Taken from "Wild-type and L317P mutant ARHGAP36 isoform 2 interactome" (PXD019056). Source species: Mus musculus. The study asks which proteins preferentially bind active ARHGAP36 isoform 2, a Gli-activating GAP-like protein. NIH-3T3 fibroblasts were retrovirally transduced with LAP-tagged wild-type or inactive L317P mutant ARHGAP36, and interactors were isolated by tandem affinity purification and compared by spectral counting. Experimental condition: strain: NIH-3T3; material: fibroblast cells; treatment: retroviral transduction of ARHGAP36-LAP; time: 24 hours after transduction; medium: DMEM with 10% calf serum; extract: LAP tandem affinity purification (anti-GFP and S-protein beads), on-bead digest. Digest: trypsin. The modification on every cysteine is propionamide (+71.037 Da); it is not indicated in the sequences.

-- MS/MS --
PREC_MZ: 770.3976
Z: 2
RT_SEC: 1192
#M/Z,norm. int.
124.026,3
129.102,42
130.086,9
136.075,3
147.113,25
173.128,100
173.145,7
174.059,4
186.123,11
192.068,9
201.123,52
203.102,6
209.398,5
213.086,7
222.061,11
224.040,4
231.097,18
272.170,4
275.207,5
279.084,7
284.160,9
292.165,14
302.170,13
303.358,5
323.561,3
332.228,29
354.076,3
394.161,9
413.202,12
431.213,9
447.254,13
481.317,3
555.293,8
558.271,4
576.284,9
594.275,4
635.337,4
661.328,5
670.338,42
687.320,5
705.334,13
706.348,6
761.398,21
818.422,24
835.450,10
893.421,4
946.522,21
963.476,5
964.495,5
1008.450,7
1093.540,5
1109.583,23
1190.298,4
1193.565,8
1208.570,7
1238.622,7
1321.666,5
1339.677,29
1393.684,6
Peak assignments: {"147.113": "y1", "275.207": "y2", "332.228": "y3", "447.254": "y4", "705.334": "y6", "818.422": "y7", "946.522": "y8", "1109.583": "y9", "555.293": "y9(2+)", "1238.622": "y10", "1339.677": "y11", "670.338": "y11(2+)", "201.123": "b2", "302.170": "b3", "431.213": "b4", "594.275": "b5", "835.450": "b7", "964.495": "b8", "1093.540": "b9", "1208.570": "b10", "1393.684": "b12", "129.102": "y1-18", "130.086": "y1-17", "1321.666": "y11-18", "661.328": "y11-18(2+)", "284.160": "b3-18", "413.202": "b4-18", "173.128": "a2", "761.398": "precursor-18(2+)", "186.123": "int GK", "203.102": "int TE-28", "213.086": "int TE-18", "231.097": "int TE", "292.165": "int YK", "394.161": "int TEY", "136.075": "Y immonium"}
Sequence: TVTEYKIEEDGKK, 0.99
Precursor error: -1.4 ppm; Backbone bonds with an ion: 11 of 12; Protein's organism: Mus musculus; Precursor neutral mass: 1538.781 Da; Order not shown by the fragments: T1-V2